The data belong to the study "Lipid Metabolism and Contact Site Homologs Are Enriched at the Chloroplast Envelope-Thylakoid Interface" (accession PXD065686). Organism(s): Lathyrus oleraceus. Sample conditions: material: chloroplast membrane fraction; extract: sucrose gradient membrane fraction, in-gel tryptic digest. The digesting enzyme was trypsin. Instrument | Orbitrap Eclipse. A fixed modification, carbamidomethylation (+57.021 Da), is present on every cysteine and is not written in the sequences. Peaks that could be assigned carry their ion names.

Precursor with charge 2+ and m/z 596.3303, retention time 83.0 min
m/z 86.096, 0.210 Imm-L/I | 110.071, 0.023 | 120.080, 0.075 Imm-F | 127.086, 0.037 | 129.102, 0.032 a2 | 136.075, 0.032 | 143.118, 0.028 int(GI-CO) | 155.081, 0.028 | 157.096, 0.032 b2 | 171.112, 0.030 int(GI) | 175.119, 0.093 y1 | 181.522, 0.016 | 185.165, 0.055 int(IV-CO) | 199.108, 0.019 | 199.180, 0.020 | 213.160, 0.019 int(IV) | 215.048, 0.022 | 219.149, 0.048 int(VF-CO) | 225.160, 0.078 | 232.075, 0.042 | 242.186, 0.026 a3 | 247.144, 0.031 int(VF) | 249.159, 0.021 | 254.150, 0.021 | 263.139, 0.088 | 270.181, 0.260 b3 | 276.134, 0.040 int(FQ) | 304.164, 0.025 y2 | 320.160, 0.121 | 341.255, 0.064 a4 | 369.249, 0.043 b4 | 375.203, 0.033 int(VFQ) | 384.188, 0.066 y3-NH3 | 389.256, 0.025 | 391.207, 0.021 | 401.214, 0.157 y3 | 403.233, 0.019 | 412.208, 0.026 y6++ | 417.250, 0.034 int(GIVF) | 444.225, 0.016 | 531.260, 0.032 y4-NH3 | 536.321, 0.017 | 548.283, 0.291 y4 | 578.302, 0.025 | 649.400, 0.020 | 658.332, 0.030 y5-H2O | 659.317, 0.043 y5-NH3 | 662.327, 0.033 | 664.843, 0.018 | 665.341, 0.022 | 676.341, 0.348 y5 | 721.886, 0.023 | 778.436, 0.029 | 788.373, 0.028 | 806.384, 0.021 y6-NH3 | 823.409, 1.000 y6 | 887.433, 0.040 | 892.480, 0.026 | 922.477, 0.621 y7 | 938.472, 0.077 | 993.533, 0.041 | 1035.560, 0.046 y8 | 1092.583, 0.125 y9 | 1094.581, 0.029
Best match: VGIVFQFPER, very high, 99%
Molecular formula: C57H86N14O14 | Cleavages seen: 9 of 9 | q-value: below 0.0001 | Observed mass: 1190.646 Da | Order taken from the database: none